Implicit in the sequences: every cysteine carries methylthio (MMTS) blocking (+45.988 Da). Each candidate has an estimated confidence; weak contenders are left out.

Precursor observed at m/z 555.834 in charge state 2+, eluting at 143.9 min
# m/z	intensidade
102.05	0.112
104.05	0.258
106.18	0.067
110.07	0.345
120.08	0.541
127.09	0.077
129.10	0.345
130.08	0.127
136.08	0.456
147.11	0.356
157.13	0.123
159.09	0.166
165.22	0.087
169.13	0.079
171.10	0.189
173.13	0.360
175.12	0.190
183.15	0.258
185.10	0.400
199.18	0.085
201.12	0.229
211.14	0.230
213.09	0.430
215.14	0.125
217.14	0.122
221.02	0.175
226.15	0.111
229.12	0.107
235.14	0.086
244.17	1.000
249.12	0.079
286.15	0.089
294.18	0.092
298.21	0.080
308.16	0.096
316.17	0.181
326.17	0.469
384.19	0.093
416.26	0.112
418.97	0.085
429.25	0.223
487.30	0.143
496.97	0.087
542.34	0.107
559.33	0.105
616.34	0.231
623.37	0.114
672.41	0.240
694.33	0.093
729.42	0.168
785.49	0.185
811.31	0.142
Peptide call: DPLLLAMIPK, 99%
Molecular formula: C52H91N11O13S
Share of listed intensity explained: 38%
Cleavages seen: 6 of 9
Organism: Gallus gallus
Precursor neutral mass: 1109.653 Da
Peak labels:
104.05,imm M
129.10,y1-H2O+
147.11,y1+
213.09,b2+
226.15,y2-H2O+
244.17,y2+
308.16,b3-H2O+
316.17,internal LAM
326.17,b3+
429.25,internal LLAM
559.33,y5+
672.41,y6+
785.49,y7+

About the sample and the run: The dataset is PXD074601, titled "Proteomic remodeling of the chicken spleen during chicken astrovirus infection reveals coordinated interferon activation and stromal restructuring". Species of origin: Gallus gallus. Sample details: strain: specific-pathogen-free White Leghorn; material: spleen; time: 4 days post-infection. The digestion used trypsin. The mass spectrometer used for acquisition was Q Exactive.